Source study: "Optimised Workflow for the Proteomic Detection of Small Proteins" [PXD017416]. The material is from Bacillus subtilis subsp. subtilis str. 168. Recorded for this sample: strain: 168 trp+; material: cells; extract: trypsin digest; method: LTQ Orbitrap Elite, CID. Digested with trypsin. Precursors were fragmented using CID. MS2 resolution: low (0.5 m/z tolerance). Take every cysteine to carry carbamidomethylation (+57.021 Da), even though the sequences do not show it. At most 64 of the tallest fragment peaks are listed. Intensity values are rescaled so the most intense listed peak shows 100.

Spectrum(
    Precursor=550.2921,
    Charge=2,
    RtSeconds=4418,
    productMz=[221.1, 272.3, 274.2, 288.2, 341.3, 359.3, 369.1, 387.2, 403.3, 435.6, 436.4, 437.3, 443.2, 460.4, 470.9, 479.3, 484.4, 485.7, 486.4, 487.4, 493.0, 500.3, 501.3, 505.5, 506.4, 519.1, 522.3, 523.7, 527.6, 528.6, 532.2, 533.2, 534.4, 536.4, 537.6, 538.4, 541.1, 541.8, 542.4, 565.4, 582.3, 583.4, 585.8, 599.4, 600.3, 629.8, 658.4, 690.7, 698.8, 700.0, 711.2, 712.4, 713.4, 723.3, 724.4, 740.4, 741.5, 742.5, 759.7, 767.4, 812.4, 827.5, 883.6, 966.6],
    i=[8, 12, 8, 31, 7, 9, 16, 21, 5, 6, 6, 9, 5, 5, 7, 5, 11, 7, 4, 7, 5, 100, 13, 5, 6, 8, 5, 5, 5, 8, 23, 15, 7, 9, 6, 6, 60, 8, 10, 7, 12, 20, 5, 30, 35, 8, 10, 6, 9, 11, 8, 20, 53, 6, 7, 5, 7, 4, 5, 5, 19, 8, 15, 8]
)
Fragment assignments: 288.2: y2 +IR, 403.3: y3 +D, 500.3: y4 +P, 599.4: y5 +V, 713.4: y6 +N, 883.6: y8 +GL, 274.2: b3 +TDG, 387.2: b4 +L, 600.3: b6 +NV, 812.4: b8 +PD, 369.1: b4-H2O, 359.3: a4, 582.3: b6-H2O or y5-NH3, 541.1: precursor-H2O++
Putative IDs:
1. TDGLNVPDIR (prob. 99%)
Modified residues: none | Formula: C46H78N14O17 | Precursor mass error: +2.5 ppm | Source protein: Phosphoserine phosphatase RsbX (rsbX, P17906) | Taxon: Bacillus subtilis | Specificity: one end was not made by the enzyme | Residues whose order the peaks leave open: T1-D2, I9-R10